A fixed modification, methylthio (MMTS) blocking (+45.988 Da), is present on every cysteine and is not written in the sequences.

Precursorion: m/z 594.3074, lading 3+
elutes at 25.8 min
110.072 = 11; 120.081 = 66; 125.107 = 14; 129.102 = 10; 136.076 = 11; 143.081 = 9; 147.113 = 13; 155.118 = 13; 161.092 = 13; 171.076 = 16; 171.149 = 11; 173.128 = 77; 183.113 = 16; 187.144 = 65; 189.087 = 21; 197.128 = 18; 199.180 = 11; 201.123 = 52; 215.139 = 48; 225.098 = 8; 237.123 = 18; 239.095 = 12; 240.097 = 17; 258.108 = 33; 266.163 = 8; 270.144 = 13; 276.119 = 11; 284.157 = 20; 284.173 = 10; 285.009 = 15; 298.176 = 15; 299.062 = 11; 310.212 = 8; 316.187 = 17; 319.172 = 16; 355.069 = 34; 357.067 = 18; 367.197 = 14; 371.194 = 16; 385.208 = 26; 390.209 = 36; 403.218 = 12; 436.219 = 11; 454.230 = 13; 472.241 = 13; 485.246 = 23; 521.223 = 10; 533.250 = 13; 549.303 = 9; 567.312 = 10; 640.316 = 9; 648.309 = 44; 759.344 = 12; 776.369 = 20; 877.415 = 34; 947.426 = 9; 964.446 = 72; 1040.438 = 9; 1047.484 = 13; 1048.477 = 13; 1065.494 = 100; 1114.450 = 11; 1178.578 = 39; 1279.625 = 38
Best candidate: LSSTLTLTSTQYNSHK
Match confidence: 99%
Mods: none
Chemical formula: C76H125N21O28
Theoretical neutral mass: 1779.9003 Da
Error: +0.0 ppm
Intensity explained: 68%
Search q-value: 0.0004
Precursor neutral mass: 1779.900 Da
Fragment annotation: Imm-H = 110.072 | y1-H2O = 129.102 | Imm-Y = 136.076 | y1 = 147.113 | internal-ST-CO = 161.092 | internal-ST-H2O = 171.076 | a2 = 173.128 | b2-H2O = 183.113 | internal-TL-CO = 187.144 | internal-ST = 189.087 | internal-TL-H2O = 197.128 | b2 = 201.123 | internal-TL = 215.139 | internal-SH = 225.098 | internal-SST-H2O = 258.108 | y2-H2O = 266.163 | b3-H2O = 270.144 | internal-SST = 276.119 | y2 = 284.173 | internal-TLT-H2O = 298.176 | internal-TLT = 316.187 | b4-H2O = 371.194 | internal-STLT = 403.218 | y4 = 485.246 | y9^2 = 533.250 | y11^2 = 640.316 | y5 = 648.309 | y6-NH3 = 759.344 | y6 = 776.369 | y7 = 877.415 | y8-NH3 = 947.426 | y8 = 964.446 | y9-H2O = 1047.484 | y9-NH3 = 1048.477 | y9 = 1065.494 | y10 = 1178.578 | y11 = 1279.625

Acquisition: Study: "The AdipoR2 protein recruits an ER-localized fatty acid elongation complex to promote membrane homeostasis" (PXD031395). Species in the dataset: Caenorhabditis elegans and Homo sapiens. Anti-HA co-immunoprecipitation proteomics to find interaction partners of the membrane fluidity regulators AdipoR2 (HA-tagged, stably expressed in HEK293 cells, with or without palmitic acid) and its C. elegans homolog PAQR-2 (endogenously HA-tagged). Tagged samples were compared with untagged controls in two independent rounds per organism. Conditions of this sample: strain: HEK293; material: cells; genotype: HA::AdipoR2 stable expression; extract: anti-HA immunoprecipitate; method: Q Exactive HF, HCD. Enzyme used for proteolysis: trypsin. Frag. method: HCD.